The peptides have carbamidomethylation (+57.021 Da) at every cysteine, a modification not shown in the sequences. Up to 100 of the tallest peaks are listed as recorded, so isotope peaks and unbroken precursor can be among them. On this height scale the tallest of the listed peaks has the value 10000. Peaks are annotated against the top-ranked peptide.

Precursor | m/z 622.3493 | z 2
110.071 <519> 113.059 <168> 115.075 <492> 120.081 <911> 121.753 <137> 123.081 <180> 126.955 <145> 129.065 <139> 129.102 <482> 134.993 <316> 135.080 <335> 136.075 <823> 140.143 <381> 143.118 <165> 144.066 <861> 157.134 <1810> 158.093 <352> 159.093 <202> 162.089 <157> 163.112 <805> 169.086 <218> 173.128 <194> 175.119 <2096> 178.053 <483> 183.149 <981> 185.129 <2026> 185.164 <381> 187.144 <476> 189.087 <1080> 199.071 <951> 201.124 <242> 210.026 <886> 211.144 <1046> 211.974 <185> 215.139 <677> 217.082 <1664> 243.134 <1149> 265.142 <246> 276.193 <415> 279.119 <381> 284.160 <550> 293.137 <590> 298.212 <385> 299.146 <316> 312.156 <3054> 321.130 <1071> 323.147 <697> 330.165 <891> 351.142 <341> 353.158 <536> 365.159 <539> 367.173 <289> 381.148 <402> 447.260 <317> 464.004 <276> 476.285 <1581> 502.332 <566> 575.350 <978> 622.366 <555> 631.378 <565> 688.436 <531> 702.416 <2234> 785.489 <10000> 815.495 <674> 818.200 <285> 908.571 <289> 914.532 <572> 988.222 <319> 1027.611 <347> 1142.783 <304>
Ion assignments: 175.119 [y1], 476.285 [y4], 575.350 [y5], 688.436 [y6], 785.489 [y7], 914.532 [y8], 1027.611 [y9], 217.082 [b2], 330.165 [b3], 158.093 [y1-NH3], 199.071 [b2-H2O], 312.156 [b3-H2O], 189.087 [a2], 173.128 [internal VT-CO], 183.149 [internal PL-CO], 187.144 [internal TL-CO], 201.124 [internal VT], 211.144 [internal PL], 215.139 [internal TL], 243.134 [internal LE]
Sequences that fit:
  DTLEPLVTSLR 0.99
PTMs: none
Bond coverage: 7 of 10
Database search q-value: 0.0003
Species: Synechococcus elongatus
Precursor neutral mass: 1242.684 Da
Residues whose order the peaks leave open: D1-T2, T8-L10

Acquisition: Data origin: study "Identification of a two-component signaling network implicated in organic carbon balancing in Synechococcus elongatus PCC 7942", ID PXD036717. Biological source: Synechococcus elongatus PCC 7942 = FACHB-805. Recorded for this sample: strain: PCC 7942; material: cells; genotype: sucrose export strain (CscB-SPS); extract: streptavidin-enriched biotinylated proteins; comparison: RpaA-APEX2 bait versus parent strain without fusion. The digestion used trypsin. Measured on Q Exactive. These are deconvoluted peaks, so an ion of higher charge, the precursor included, can appear at its 1+ m/z.